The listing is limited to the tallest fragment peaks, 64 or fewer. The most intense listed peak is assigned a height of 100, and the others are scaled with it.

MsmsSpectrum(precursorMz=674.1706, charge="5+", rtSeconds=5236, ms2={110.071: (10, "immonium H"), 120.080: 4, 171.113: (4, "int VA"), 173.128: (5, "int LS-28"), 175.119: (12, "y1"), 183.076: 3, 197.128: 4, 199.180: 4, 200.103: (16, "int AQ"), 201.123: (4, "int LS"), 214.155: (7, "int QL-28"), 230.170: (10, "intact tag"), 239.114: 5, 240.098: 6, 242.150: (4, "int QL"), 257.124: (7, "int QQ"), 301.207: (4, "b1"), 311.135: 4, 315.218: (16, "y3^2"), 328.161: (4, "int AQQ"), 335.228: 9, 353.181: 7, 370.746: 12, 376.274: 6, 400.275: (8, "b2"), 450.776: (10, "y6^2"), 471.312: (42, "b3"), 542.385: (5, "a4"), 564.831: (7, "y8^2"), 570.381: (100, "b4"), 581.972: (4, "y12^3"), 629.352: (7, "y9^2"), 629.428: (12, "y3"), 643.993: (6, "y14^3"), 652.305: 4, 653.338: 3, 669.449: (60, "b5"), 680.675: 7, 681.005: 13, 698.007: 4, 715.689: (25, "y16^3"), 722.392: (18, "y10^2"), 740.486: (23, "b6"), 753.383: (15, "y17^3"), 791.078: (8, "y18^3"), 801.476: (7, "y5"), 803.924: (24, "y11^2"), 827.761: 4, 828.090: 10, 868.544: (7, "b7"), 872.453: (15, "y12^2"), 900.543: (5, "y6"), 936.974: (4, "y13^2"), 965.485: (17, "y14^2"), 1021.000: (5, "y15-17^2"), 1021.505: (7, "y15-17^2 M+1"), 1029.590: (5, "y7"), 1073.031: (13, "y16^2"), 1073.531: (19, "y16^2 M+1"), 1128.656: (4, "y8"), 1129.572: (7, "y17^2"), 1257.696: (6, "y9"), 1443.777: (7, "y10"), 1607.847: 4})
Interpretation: [TMT6plex]-AVAVVAQQLLSQGEHYWEVEVGDK[TMT6plex]PR
Posterior probability: 0.99
Modifications: a TMT 6/10/11-plex tag on the N-terminus and a TMT 6/10/11-plex tag on K24 | Precursor error: +0.8 ppm | Bonds covered: 22 of 25 | Protein: Tripartite motif-containing protein 72 (Trim72, Q1XH17) | Protein positions: 331-356 | Species: Mus musculus | Observed mass: 3365.817 Da | Stretches of unproven order: S11-Q12, G22-D23, K24-P25

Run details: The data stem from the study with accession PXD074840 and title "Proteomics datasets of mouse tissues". This sample is of Mus musculus origin. The peptides result from digestion with trypsin. Recorded with HCD fragmentation (instrument: Orbitrap Exploris 240).